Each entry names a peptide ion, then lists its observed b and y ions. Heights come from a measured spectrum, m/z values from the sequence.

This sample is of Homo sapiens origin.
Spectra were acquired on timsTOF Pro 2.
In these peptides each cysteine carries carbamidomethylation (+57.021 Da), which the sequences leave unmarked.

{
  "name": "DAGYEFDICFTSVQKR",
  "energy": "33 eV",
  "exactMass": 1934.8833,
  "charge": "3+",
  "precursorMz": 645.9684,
  "mz_values": [244.093, 303.214, 431.272, 513.263, 530.341, 536.199, 569.805, 617.373, 627.319, 700.853, 718.421, 765.375, 798.294, 865.489, 875.417, 1025.520, 1138.604, 1253.631, 1319.525],
  "intensity_values": [35, 34, 11, 13, 11, 68, 50, 77, 15, 100, 55, 47, 54, 36, 34, 59, 12, 11, 14],
  "label": ["b3", "y2", "y3", "y8++", "y4", "b5", "y9++", "y5", "y10++", "y11++", "y6", "y12++", "b7", "y7", "y14++", "y8", "y9", "y10", "b11"]
}

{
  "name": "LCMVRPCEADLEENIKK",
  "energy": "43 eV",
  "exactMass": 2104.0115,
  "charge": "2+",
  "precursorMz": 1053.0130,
  "mz_values": [275.208, 388.292, 405.162, 502.335, 631.377, 660.332, 760.420, 873.504, 1059.568, 1117.495, 1232.522],
  "intensity_values": [42, 19, 15, 34, 100, 51, 43, 93, 15, 15, 88],
  "label": ["y2", "y3", "b3", "y4", "y5", "b5", "y6", "y7", "y9", "b9", "b10"]
}

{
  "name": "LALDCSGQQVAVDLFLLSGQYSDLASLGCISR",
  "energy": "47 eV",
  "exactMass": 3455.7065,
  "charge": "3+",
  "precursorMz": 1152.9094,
  "mz_values": [535.266, 592.287, 863.440, 1341.647, 1470.726],
  "intensity_values": [63, 47, 22, 29, 100],
  "label": ["y4", "y5", "y8", "y12", "b14"]
}

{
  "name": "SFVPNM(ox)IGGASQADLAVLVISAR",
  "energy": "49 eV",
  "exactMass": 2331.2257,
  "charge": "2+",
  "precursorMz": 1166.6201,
  "mz_values": [333.188, 334.176, 446.272, 545.341, 658.425, 692.307, 757.493, 805.391, 919.434, 990.471, 1127.678, 1255.737, 1276.599, 1470.828, 1527.849],
  "intensity_values": [42, 37, 53, 22, 35, 17, 65, 100, 38, 18, 38, 33, 38, 18, 38],
  "label": ["y3", "b3", "y4", "y5", "y6", "b6", "y7", "b7", "b9", "b10", "y11", "y12", "b13", "y15", "y16"]
}

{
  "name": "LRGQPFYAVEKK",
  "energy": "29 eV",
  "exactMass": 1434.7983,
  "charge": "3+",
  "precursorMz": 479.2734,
  "mz_values": [228.140, 275.208, 327.214, 404.250, 455.272, 503.319, 574.356, 699.394, 737.419, 884.488, 1032.562, 1161.605],
  "intensity_values": [40, 59, 14, 32, 100, 9, 64, 29, 38, 32, 8, 14],
  "label": ["b4++", "y2", "b3", "y3", "b4", "y4", "y5", "b6", "y6", "y7", "b9", "b10"]
}

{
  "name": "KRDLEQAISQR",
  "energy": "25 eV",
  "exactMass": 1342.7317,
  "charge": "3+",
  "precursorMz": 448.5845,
  "mz_values": [385.711, 390.210, 400.230, 421.230, 503.294, 513.314, 574.331, 608.326, 642.357, 770.416, 841.453],
  "intensity_values": [87, 79, 53, 53, 100, 16, 80, 80, 65, 16, 89],
  "label": ["b6++", "y3", "b3", "b7++", "y4", "b4", "y5", "y10++", "b5", "b6", "b7"]
}

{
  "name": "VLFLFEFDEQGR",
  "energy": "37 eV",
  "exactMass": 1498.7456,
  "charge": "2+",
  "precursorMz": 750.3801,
  "mz_values": [213.160, 360.228, 473.312, 489.242, 604.269, 749.423, 751.337, 880.380, 896.492, 1011.519, 1027.448, 1140.532, 1140.561, 1287.600, 1325.641],
  "intensity_values": [90, 68, 61, 99, 37, 60, 11, 100, 54, 38, 52, 50, 30, 11, 24],
  "label": ["b2", "b3", "b4", "y4", "y5", "b6", "y6", "y7", "b7", "b8", "y8", "y9", "b9", "y10", "b11"]
}